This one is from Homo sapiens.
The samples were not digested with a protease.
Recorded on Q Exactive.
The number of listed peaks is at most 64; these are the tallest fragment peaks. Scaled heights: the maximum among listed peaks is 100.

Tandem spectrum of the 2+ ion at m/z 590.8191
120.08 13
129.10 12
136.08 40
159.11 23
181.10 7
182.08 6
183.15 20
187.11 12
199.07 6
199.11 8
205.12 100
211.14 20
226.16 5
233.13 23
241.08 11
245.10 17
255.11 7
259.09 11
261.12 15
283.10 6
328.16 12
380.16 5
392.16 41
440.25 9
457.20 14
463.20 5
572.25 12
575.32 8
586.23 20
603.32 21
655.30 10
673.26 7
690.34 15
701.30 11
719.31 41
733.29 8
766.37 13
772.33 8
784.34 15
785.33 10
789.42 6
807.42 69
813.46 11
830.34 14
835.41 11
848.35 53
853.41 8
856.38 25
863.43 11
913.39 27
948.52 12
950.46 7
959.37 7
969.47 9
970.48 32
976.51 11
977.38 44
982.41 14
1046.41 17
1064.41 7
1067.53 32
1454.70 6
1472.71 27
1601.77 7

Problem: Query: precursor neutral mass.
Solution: The value is 1179.624 Da, the product of (m/z − 1.00728) and 2.

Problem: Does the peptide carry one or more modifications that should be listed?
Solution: No, none.

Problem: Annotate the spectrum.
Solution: 205.12 -> y2 +SV, 807.42 -> y7, 970.48 -> y8 +Y, 1067.53 -> y9 +P, 211.14 -> b2 +LP, 813.46 -> b7, 976.51 -> b8 +Y, 187.11 -> y2-H2O, 789.42 -> y7-H2O, 183.15 -> a2, 948.52 -> a8, 440.25 -> int PKDV, 603.32 -> int PKDVY, 690.34 -> int PKDVYS, 136.08 -> imm(Y)

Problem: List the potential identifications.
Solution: LPYPKDVYSV
ID confidence: 0.99

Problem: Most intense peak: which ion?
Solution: It is y2 at m/z 205.12: the last 2 residues (SV), charge 1+.

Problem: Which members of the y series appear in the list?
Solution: y2, y7, y8 and y9.

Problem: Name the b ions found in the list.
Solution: b2, b7 and b8.